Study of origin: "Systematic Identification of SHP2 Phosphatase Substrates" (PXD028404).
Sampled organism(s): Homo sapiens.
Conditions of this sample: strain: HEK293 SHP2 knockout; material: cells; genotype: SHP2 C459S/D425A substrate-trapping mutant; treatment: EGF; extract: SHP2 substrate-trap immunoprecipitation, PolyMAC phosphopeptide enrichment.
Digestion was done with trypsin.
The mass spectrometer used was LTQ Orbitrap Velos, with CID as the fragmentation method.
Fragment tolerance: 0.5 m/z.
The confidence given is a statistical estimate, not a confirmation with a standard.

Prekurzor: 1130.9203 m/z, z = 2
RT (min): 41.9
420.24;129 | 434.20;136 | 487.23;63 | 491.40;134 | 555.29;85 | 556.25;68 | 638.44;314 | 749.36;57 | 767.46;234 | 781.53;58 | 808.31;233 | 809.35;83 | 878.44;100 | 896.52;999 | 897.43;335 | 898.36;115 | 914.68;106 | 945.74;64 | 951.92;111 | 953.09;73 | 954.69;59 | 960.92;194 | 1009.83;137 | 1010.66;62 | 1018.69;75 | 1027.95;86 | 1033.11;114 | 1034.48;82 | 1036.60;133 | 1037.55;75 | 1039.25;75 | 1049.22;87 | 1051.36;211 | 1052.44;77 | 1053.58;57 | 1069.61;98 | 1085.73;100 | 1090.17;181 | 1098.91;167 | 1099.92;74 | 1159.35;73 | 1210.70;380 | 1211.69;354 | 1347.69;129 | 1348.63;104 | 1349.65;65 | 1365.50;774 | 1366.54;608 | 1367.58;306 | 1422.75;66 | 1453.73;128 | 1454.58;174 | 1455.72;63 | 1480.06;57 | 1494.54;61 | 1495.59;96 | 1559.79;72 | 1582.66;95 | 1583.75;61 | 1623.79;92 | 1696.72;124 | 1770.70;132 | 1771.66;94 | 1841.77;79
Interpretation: [Acetyl]-M[Oxidation]EDMNEY[Phospho]SNIEEFAEGSK
Estimated confidence: good, 85%
Other possibilities: [Acetyl]-MEDM[Oxidation]NEY[Phospho]SNIEEFAEGSK - speculative, 10%
These differ only in where the modification sits.
Elemental formula: C90H134N21O41PS2
Theoretical neutral mass: 2259.8225 Da
Cleavages seen: 11 of 17
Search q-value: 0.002
Protein: Heterogeneous nuclear ribonucleoprotein D-like (HNRNPDL, O14979)
Observed mass: 2259.826 Da
What each peak is (top candidate):
- y4, 420.24
- b3, 434.20
- y5, 491.40
- y6, 638.44
- y7-18, 749.36
- y7, 767.46
- b6, 808.31
- b6 M+1, 809.35
- y8-18, 878.44
- y8, 896.52
- y8 M+1, 897.43
- y15^2, 914.68
- b7-17, 1034.48
- y17^2, 1036.60
- b7, 1051.36
- b7 M+1, 1052.44
- y11, 1210.70
- y11 M+1, 1211.69
- b10, 1365.50
- b10 M+1, 1366.54
- y12, 1453.73
- b11, 1494.54
- y13, 1582.66
- y13 M+1, 1583.75
- y14, 1696.72
- b13, 1770.70
- b13 M+1, 1771.66
- b14, 1841.77